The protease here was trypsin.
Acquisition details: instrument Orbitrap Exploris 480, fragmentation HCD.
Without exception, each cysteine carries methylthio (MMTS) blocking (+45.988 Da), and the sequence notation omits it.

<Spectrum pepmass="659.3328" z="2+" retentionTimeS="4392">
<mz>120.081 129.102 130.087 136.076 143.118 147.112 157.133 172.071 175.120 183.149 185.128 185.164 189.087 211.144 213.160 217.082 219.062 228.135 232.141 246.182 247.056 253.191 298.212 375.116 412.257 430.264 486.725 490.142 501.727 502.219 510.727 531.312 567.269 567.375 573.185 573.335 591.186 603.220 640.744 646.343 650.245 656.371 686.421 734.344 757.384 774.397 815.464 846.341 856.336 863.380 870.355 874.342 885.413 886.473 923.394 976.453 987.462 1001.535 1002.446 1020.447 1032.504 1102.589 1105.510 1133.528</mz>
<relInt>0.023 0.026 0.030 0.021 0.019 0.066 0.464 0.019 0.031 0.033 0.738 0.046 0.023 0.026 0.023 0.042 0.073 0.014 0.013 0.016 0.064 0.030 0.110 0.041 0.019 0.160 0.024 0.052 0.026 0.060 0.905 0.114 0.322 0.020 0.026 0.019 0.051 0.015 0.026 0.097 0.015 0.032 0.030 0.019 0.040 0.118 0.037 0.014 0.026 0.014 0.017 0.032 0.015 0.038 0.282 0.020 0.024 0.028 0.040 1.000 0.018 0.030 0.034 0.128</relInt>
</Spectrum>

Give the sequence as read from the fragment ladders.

Precursor m/z = 659.3328, charge = 2+, neutral mass = 1316.651 Da.

Series: y; read from: C-terminus; start: water plus a proton (19.018):
y1 147.112: +128.094 = K
y2 246.182: +99.070 = V
y4 430.264: +184.082 = a gap that could be P + S
y5 531.312: +101.048 = T
y6 646.343: +115.031 = D
y7 774.397: +128.054 = Q
y8 923.394: +148.997 = C(+45.99)
y9 1020.447: +97.053 = P
y10 1133.528: +113.081 = L/I
Beyond the last y ion, up to the whole peptide (MH+): 184.13 = a gap that could be A + L/I

b-ion series, N-terminus onward, starting at 1.007 (a proton):
b2 185.128: +184.121 = a gap that could be A + L/I
b3 298.212: +113.084 = L/I

Partial sequence: [184.121]LPCQDT[184.082]VK. Each L may be isoleucine.

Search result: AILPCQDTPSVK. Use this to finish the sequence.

AI weighs 184.121, for the gap of 184.121.
PS weighs 184.085, for the gap of 184.082.
Whole peptide: calculated 1316.647 Da, measured 1316.651.

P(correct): 0.99
Marked peaks: 129.102 (y1-H2O), 130.087 (y1-NH3), 147.112 (y1), 157.133 (a2), 183.149 (int LP-CO), 185.128 (b2), 189.087 (int DT-CO), 211.144 (int LP), 217.082 (int DT), 219.062 (int PC-CO), 246.182 (y2), 247.056 (int PC), 298.212 (b3), 375.116 (int PCQ), 412.257 (y4-H2O), 430.264 (y4), 490.142 (int PCQD), 502.219 (y9-NH3^2), 510.727 (y9^2), 531.312 (y5), 567.269 (y10^2), 591.186 (int PCQDT), 646.343 (y6), 774.397 (y7), 923.394 (y8), 1020.447 (y9), 1133.528 (y10)